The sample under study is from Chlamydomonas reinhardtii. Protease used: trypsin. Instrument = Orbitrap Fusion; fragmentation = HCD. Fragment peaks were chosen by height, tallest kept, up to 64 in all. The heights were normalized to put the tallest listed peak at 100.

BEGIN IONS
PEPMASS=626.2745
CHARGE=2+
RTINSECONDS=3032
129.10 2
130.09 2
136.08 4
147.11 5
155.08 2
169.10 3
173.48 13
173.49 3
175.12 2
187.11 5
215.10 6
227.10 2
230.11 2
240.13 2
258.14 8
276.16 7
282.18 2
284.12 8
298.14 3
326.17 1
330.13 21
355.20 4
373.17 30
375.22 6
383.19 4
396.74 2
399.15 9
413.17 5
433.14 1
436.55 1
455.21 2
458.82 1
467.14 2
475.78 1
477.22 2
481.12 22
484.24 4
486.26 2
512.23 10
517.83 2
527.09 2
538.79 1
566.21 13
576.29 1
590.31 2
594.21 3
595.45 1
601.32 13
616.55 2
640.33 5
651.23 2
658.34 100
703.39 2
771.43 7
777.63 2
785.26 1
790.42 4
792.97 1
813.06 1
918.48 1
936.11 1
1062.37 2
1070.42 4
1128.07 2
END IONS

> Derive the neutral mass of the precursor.
Taking the proton mass 1.00728 off the m/z and then multiplying by 2 gives 1250.534 Da.

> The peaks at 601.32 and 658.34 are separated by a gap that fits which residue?
They sit 57.02 apart, and that matches glycine (G) (residue mass 57.02).

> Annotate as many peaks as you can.
147.11 is y1 +K, 276.16 is y2 +E, 375.22 is y3 +V, 601.32 is y5 +PE, 658.34 is y6 +G, 771.43 is y7 +I, 215.10 is b2 +VD, 330.13 is b3 +D, 481.12 is b4 +C[+47.9847], 594.21 is b5 +I, 651.23 is b6 +G, 129.10 is y1-H2O, 130.09 is y1-NH3, 258.14 is y2-H2O, 486.26 is y4-H2O, 640.33 is y6-H2O, 187.11 is a2, 566.21 is a5, 155.08 is internal-GP, 227.10 is internal-PE, 284.12 is internal-GPE, 326.17 is internal-PEV, 383.19 is internal-GPEV, 455.21 is internal-PEVE

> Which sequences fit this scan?
VDDC[+47.9847]IGPEVEK 0.90

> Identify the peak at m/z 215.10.
At m/z 215.10: b2, corresponding to the first 2 residues (VD), charge 1+.

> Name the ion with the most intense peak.
The identity of the m/z 658.34 peak is y6: the last 6 residues (GPEVEK), charge 1+.

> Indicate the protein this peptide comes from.
Phosphoglycerate kinase, chloroplastic (P41758), residues 155 to 165 (not unique: other genes encoding it, 1).

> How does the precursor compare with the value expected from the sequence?
m/z (calc) = 626.2741; error = +0.6 ppm.